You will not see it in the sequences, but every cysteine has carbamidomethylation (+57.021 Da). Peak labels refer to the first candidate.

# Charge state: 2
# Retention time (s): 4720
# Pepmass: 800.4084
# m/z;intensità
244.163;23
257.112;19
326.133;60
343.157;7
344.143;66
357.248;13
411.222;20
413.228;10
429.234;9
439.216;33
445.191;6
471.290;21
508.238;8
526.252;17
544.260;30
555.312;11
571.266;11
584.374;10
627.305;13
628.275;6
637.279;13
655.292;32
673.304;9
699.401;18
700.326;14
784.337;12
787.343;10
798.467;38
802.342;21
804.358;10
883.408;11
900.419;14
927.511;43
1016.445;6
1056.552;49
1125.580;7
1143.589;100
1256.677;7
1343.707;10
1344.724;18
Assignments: 244.163 -> y2 +PK, 357.248 -> y3 +I, 471.290 -> y4 +N, 584.374 -> y5 +I, 699.401 -> y6 +D, 798.467 -> y7 +V, 802.342 -> b8, 343.157 -> internal DIN
Sequence: GPKMEGSDVDINIPK
Certainty: good, 90%
Alternatives: nothing close
Modifications: none
Bond coverage: 6 of 14
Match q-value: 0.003
Measured neutral mass: 1598.802 Da
Residues whose order the peaks leave open: G1-D8, P14-K15

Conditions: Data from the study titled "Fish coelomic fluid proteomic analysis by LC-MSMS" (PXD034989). Proteins were digested with trypsin. The spectra were recorded on timsTOF Pro.